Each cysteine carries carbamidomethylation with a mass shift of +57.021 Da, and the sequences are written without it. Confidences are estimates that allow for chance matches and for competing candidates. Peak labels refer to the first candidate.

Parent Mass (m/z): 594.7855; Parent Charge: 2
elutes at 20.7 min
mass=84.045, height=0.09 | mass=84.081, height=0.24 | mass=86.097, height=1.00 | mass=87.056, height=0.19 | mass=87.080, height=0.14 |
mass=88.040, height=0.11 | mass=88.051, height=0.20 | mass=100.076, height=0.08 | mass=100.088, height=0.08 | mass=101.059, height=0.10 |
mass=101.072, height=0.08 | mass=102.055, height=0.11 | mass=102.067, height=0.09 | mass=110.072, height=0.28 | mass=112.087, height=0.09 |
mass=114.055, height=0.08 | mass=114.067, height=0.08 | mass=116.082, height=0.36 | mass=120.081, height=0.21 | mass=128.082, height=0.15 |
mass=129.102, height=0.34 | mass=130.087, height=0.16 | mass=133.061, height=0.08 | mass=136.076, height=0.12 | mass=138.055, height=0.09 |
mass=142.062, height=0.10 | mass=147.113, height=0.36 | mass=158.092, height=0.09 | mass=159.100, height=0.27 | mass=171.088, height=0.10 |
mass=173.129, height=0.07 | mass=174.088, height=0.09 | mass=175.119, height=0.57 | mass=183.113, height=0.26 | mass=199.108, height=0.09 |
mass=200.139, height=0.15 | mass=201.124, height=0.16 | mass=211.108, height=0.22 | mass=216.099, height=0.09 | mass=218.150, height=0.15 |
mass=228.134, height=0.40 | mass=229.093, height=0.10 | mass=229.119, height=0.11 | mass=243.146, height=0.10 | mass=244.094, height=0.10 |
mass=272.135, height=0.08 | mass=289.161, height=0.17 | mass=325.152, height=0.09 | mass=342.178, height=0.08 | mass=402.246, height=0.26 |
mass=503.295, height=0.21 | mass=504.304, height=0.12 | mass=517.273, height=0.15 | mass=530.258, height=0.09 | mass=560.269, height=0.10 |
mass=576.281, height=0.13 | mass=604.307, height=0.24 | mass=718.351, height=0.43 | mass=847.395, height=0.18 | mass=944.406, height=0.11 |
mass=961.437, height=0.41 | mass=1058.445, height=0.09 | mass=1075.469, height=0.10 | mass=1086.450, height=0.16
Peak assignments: 175.119 [y1], 289.161 [y2], 402.246 [y3], 517.273 [y4], 604.307 [y5], 718.351 [y6], 847.395 [y7], 961.437 [y8], 1075.469 [y9], 228.134 [b2], 342.178 [b3], 158.092 [y1-NH3], 272.135 [y2-NH3], 944.406 [y8-NH3], 1058.445 [y9-NH3], 211.108 [b2-NH3], 325.152 [b3-NH3], 200.139 [a2], 201.124 [int DL-CO], 216.099 [int NE-CO], 229.093 [int NN], 229.119 [int DL], 244.094 [int NE], 84.045 [Imm-E-H2O], 86.097 [Imm-L/I], 87.056 [Imm-N], 88.040 [Imm-D], 102.055 [Imm-E], 112.087 [Imm-R-NH3]
Interpretation: LNNENSDLNR (prob. 0.99)
Monoisotopic mass: 1187.5531 Da; Mass error: +2.8 ppm; Explained intensity: 53%; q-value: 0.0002; Taxon: Caenorhabditis elegans

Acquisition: Organisms in this study: Caenorhabditis elegans and Homo sapiens. The proteins underwent trypsin digestion. Instrument: Q Exactive HF, HCD.